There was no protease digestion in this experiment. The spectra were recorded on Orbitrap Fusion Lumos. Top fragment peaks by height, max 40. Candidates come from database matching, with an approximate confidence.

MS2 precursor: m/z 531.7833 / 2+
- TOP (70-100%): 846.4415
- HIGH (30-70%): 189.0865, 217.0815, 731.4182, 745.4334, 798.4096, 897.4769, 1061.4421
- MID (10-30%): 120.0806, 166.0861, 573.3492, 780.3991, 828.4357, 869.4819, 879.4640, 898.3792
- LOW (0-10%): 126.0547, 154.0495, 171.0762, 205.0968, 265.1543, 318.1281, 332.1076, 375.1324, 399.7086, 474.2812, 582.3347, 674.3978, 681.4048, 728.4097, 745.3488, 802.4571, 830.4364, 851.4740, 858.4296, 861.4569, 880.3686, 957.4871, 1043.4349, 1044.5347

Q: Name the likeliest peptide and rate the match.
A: SETPRINVF (99%)

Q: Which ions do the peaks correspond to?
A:
* 166.0861 = y1
* 265.1543 = y2
* 745.4334 = y6
* 217.0815 = b2
* 318.1281 = b3
* 798.4096 = b7
* 399.7086 = b7^2
* 897.4769 = b8
* 728.4097 = y6-NH3
* 780.3991 = b7-H2O
* 879.4640 = b8-H2O
* 189.0865 = a2
* 869.4819 = a8
* 120.0806 = immonium F
Another precursor seems to contribute: SEDGTVRLW/2 at m/z 531.76, with y1 205.0968, b3 332.1076, y3 474.2812, y4 573.3492, y5 674.3978, y6 731.4182, b7 745.3488, y7 846.4415, b8 858.4296